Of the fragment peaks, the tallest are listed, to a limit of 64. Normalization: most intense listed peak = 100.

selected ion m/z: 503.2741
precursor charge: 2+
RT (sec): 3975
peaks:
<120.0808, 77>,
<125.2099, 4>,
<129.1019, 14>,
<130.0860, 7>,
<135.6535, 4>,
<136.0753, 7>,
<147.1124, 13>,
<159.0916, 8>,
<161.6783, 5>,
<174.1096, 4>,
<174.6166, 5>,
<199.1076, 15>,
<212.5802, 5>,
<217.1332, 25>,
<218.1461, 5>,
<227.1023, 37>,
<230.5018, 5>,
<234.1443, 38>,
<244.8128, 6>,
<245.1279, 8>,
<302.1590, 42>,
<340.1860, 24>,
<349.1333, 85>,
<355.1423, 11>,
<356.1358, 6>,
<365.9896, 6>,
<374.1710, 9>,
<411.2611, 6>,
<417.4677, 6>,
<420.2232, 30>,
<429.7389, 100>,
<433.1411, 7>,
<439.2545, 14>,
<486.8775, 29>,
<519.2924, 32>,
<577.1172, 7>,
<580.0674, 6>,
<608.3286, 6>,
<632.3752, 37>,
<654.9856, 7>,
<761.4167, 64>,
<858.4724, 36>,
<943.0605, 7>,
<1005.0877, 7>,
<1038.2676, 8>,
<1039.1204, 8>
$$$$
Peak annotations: y1 +K = 147.1124; y2 +S = 234.1443; y3 +W = 420.2232; y4 +V = 519.2924; y5 +I = 632.3752; y6 +E = 761.4167; y7 +P = 858.4724; y7^2+ = 429.7389; b2 +FP = 245.1279; b3 +E = 374.1710; y1-18 = 129.1019; y1-17 = 130.0860; a2 = 217.1332; int(PE-28) = 199.1076; int(PE) = 227.1023; int(PEI) = 340.1860; int(PEIV) = 439.2545; Imm-F = 120.0808; Imm-W = 159.0916
Best hit: FPEIVWSK
Assignment confidence: near certain, 99%
Mods: none
Error: +0.5 ppm
Explained intensity: 66%
Cleavages seen: 7 of 7
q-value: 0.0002
Source protein: Cytochrome-c oxidase, cbb3-type subunit II (THSYN_08765, A0A2K8U630)
Protein positions: 53-60

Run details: The sample analysed here came from Candidatus Thiodictyon syntrophicum str. Cad16. Experimental condition: strain: Cad16T; genome: GCA_002813775.1; material: cells from in situ dialysis bag culture; medium: autotrophic Pfennig's medium II; setting: Lake Cadagno chemocline, in situ. Enzymatic digestion was performed using trypsin. The measurements used Q Exactive as the mass spectrometer and HCD for fragmentation.